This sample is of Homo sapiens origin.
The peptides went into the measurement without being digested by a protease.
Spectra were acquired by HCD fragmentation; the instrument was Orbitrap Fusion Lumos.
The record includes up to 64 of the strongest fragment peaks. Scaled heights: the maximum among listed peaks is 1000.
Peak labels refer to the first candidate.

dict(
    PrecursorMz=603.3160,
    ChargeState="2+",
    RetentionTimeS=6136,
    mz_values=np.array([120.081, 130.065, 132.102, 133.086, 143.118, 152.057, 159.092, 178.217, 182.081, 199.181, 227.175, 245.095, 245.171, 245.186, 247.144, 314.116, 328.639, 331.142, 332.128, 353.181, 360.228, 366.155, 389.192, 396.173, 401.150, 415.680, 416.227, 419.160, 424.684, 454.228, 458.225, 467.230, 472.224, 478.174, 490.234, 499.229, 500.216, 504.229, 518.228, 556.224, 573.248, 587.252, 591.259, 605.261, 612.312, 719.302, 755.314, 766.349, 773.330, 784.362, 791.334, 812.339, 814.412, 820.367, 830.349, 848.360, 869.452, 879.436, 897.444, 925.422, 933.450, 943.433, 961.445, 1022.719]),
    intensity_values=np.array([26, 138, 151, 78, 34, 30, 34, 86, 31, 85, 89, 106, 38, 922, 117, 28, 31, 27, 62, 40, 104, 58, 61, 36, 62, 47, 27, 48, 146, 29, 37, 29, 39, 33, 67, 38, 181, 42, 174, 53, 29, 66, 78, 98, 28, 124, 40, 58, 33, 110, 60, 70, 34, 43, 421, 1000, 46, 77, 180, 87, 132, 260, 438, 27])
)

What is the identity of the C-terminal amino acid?
Leucine or isoleucine [L/I].

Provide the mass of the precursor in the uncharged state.
The neutral mass is 1204.617 Da, from (m/z − 1.00728) × 2.

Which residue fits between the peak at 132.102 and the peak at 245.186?
Here the gap is 113.084, a match for leucine or isoleucine (L/I) with its residue mass of 113.084.

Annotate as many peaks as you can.
132.102: y_1+ +L; 245.186: y_2+ +L; 245.095: b_2+ +M[+15.9949]P; 332.128: b_3+ +S; 419.160: b_4+ +S; 518.228: b_5+ +V; 605.261: b_6+ +S; 791.334: b_7+ +W; 848.360: b_8+ +G; 961.445: b_9+ +I; 227.175: y_2-H2O+; 314.116: b_3-H2O+; 401.150: b_4-H2O+; 454.228: b_5-CH4SO+; 500.216: b_5-H2O+; 587.252: b_6-H2O+; 773.330: b_7-H2O+; 784.362: b_8-CH4SO+; 830.349: b_8-H2O+; 897.444: b_9-CH4SO+; 943.433: b_9-H2O+; 490.234: a_5+; 820.367: a_8+; 933.450: a_9+; 331.142: int SWG; 458.225: int PSSVS; 159.092: imm. W

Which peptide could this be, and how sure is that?
M[+15.9949]PSSVSWGILL
Probability correct: 0.99